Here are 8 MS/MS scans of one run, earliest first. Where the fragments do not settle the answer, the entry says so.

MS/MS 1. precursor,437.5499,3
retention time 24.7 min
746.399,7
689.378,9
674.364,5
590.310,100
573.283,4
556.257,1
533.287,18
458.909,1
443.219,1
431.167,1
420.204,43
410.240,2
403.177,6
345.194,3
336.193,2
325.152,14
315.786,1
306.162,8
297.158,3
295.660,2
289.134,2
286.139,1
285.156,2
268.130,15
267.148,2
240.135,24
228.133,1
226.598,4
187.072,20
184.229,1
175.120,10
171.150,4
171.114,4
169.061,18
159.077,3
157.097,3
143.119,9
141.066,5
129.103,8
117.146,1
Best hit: ADGQFTVVANMR at M+2, 0.45 or ADGQ(+0.98)FTVVANMR at M+1, 0.45
Marked peaks (best match): 143.119 (VA-CO internal) | 159.077 (a2) | 169.061 (b2-H2O) | 171.114 (VA internal) | 175.120 (y1) | 187.072 (b2) | 285.156 (VAN internal) | 289.134 (y2-NH3) | 295.660 (y5^2+) | 306.162 (y2) | 345.194 (y6^2+) | 403.177 (y3-NH3) | 420.204 (y3) | 533.287 (y9^2+) | 573.283 (y5-NH3) | 590.310 (y5) | 689.378 (y6)

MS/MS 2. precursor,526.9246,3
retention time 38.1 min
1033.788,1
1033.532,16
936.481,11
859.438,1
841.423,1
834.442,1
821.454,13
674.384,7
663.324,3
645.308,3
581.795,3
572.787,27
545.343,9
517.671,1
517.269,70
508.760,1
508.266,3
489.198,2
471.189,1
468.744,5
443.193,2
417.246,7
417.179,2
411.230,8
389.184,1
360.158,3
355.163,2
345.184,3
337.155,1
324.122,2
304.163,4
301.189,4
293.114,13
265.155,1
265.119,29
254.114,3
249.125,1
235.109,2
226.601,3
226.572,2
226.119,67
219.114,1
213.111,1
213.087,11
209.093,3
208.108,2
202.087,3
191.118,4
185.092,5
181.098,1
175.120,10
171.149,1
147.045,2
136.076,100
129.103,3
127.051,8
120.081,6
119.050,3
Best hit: D(-18.01)GVYEPDFEKLER, 0.85 or anything else, 0.15
PTMs: dehydration on D1
Molecular formula: C71H103N17O24
Share of listed intensity explained: 89%
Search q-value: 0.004
Marked peaks: 120.081 (immonium F) | 127.051 (a2) | 136.076 (immonium Y) | 175.120 (y1) | 185.092 (PD-CO internal) | 213.087 (PD internal) | 226.119 (a3) | 254.114 (b3) | 265.119 (YE-CO internal) | 293.114 (YE internal) | 304.163 (y2) | 360.158 (PDF internal) | 389.184 (a4) | 411.230 (y6^2+) | 417.179 (b4) | 417.246 (y3) | 468.744 (y7^2+) | 489.198 (EPDF internal) | 508.266 (y8-H2O^2+) | 508.760 (y8-NH3^2+) | 517.269 (y8^2+) | 545.343 (y4) | 572.787 (y9-H2O^2+) | 581.795 (y9^2+) | 663.324 (y10^2+) | 674.384 (y5) | 821.454 (y6) | 936.481 (y7) | 1033.532 (y8)

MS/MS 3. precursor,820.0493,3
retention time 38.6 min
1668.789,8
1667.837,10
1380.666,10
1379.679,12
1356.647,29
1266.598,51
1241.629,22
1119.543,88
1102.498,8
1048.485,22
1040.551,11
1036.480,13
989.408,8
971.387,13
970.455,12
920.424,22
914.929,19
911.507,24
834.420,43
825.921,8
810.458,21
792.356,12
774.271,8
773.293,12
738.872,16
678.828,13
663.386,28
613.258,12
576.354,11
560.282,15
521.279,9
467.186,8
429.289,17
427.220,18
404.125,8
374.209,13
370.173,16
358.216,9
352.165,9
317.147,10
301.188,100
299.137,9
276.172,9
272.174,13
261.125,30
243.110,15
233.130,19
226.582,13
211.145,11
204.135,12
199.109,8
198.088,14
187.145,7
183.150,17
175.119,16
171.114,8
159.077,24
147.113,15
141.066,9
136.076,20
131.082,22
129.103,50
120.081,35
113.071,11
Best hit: GTGTAN(+0.98)QC(+57.02)PTIDGGSETFSFKPGK, 0.65 or GTGTANQ(+0.98)C(+57.02)PTIDGGSETFSFKPGK, 0.30
Marked peaks (best match): 120.081 (immonium F) | 129.103 (y1-H2O) | 131.082 (a2) | 141.066 (b2-H2O) | 147.113 (y1) | 159.077 (b2) | 171.114 (PT-CO internal) | 198.088 (b3-H2O) | 199.109 (PT internal) | 204.135 (y2) | 276.172 (FK internal) | 299.137 (b4-H2O) | 301.188 (y3) | 317.147 (b4) | 370.173 (b5-H2O) | 404.125 (N(+0.98)QC(+57.02) internal) | 427.220 (PTID internal) | 429.289 (y4) | 576.354 (y5) | 613.258 (b7-H2O) | 663.386 (y6) | 678.828 (y13^2+) | 773.293 (b8-H2O) | 774.271 (b8-NH3) | 810.458 (y7) | 825.921 (y16-NH3^2+) | 834.420 (y16^2+) | 911.507 (y8) | 971.387 (b10-H2O) | 989.408 (b10) | 1040.551 (y9) | 1102.498 (b11) | 1241.629 (y12) | 1356.647 (y13) | 1667.837 (y16)

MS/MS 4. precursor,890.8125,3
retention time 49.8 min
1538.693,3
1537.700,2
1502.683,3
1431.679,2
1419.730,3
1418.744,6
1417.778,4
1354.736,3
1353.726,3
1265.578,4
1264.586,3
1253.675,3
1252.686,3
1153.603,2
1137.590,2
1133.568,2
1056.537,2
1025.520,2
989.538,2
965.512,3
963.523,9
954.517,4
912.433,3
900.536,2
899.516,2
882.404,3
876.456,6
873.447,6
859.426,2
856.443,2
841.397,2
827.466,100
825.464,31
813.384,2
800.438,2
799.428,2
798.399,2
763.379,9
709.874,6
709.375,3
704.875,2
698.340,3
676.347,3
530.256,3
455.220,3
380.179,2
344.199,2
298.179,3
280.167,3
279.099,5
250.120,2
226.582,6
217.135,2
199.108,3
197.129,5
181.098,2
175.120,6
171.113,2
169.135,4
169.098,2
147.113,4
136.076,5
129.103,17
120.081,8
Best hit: VPTVDGEVDLKVPAGTQPSTTLVM(+15.99)AK at M+1, 0.55 or VPTVDGEVDLKVPAGTQ(+0.98)PSTTLVM(+15.99)AK, 0.35 or anything else, 0.10
Marked peaks (best match): 129.103 (y1-H2O) | 147.113 (y1) | 169.135 (a2) | 197.129 (b2) | 280.167 (b3-H2O) | 298.179 (b3) | 698.340 (b7) | 709.375 (y14^2+) | 709.874 (y14^2+ isotope) | 912.433 (b9) | 963.523 (y9) | 1025.520 (b10) | 1252.686 (b12)

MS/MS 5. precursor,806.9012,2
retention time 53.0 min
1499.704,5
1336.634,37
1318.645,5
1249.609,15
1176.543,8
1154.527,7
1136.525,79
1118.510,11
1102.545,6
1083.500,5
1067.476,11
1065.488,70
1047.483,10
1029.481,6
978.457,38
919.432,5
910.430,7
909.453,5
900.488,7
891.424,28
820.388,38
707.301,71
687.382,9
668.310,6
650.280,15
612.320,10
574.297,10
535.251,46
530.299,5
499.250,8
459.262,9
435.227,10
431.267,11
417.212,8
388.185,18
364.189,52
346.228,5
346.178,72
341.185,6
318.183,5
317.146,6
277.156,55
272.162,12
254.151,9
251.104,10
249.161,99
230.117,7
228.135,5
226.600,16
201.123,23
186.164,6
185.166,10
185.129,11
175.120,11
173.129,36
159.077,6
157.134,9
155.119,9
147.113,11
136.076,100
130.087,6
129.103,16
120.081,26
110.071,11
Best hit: unassigned

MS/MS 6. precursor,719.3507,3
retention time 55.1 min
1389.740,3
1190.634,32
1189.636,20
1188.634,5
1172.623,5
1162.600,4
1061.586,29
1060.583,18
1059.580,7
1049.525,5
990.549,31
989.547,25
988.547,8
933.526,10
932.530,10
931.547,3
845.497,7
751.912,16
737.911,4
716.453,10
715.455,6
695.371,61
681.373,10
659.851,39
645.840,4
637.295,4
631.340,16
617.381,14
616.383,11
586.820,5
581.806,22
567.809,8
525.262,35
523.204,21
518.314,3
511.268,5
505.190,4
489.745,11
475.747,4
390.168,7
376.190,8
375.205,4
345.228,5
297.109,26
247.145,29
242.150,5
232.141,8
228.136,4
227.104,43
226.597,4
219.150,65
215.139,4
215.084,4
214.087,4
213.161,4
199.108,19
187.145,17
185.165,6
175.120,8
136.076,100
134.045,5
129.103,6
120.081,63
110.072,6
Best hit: LVAYHEAGHALVGALMPEYD, 0.99
PTMs: none
Molecular formula: C98H146N24O29S
Share of listed intensity explained: 40%
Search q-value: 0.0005
Marked peaks: 110.072 (immonium H) | 134.045 (y1) | 136.076 (immonium Y) | 185.165 (a2) | 213.161 (b2) | 228.136 (VGA internal) | 242.150 (GAL internal) | 297.109 (y2) | 390.168 (PEY internal) | 489.745 (b9^2+) | 505.190 (y4-H2O) | 523.204 (y4) | 525.262 (b10^2+) | 581.806 (b11^2+) | 631.340 (b12^2+) | 659.851 (b13^2+) | 695.371 (b14^2+) | 751.912 (b15^2+) | 1049.525 (b10) | 1162.600 (b11) | 1389.740 (b14)

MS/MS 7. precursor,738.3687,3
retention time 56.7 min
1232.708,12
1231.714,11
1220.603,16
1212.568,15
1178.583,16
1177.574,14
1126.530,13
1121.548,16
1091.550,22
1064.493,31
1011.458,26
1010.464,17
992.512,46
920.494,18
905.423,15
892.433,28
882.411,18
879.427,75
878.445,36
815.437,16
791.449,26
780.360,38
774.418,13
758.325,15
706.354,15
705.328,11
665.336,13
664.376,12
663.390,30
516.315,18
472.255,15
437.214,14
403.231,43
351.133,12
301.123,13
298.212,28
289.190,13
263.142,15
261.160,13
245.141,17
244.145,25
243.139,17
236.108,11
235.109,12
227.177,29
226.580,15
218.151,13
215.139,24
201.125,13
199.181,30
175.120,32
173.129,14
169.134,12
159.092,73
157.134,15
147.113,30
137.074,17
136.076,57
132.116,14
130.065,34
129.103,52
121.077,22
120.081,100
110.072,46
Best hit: KNWPVFWQSFWNSSDKR at M+1, 0.45 or FLKTYMSYSGEKPSDTMVK at M+1, 0.05 or anything else, 0.50
Marked peaks (best match): 120.081 (immonium F) | 159.092 (immonium W) | 175.120 (y1) | 706.354 (y6) | 892.433 (y7) | 1010.464 (b16-H2O^2+) | 1126.530 (y9)

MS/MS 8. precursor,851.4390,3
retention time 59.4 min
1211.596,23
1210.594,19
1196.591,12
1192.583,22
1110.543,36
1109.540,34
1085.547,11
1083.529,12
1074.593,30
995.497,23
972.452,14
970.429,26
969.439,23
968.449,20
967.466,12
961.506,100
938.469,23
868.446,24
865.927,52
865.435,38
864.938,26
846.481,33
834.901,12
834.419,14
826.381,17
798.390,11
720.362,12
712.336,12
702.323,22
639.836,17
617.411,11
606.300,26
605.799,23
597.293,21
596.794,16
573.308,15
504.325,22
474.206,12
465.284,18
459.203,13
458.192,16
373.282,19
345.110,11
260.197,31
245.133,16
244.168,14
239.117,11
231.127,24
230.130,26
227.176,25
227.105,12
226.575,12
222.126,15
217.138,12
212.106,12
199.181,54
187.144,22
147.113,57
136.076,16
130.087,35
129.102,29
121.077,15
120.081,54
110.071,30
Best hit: VHTSTATVAIMPEADEVEVVIDPK at M+1, 0.35 or anything else, 0.65
Marked peaks: 110.071 (immonium H) | 129.102 (y1-H2O) | 130.087 (y1-NH3) | 147.113 (y1) | 244.168 (y2) | 597.293 (b6) | 720.362 (y13^2+) | 868.446 (b9) | 1196.591 (y11-NH3)

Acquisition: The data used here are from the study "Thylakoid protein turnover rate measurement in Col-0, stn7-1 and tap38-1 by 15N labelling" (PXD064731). The material is from Arabidopsis thaliana. The sample: strain: Col-0; genotype: wild type; treatment: 15N metabolic labelling. The protease used was trypsin. MS/MS on Orbitrap Exploris 240, fragmentation by HCD.